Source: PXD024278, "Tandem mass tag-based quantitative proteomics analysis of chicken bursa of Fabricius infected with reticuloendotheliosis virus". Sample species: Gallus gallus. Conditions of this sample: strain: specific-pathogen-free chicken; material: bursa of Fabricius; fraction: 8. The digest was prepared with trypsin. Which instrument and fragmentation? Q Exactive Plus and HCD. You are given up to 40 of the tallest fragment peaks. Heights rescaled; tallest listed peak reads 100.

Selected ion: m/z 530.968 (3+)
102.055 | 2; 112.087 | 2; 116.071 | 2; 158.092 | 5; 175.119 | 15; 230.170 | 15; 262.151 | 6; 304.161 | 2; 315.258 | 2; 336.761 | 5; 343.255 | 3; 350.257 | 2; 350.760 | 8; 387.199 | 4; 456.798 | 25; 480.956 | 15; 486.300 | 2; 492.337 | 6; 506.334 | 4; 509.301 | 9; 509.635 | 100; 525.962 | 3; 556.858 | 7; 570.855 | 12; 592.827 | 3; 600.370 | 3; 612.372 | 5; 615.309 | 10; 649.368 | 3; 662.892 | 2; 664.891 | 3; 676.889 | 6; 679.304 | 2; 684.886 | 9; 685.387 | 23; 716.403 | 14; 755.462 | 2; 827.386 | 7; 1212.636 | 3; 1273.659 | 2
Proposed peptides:
  (tmt)-LK(tmt)PDVEM(ox)ER [99%]
Modifications: a TMT 6/10/11-plex tag on the N-terminus, a TMT 6/10/11-plex tag on K2 and oxidation on M7
Matched intensity: 62%
Cleavages seen: 7 of 8
Fragment ions:
175.12,y(1)
304.16,y(2)
679.30,y(5)
343.26,b(1)
350.76,b(2)(2+)
456.80,b(4)(2+)
506.33,b(5)(2+)
570.86,b(6)(2+)
158.09,y(1)-NH3
387.20,y(3)-CH4SO
615.31,y(5)-CH4SO
827.39,y(7)-CH4SO
315.26,a(1)
509.64,parent-CH4SO(3+)
102.06,E immonium
112.09,R-NH3 immonium
230.17,cleaved tag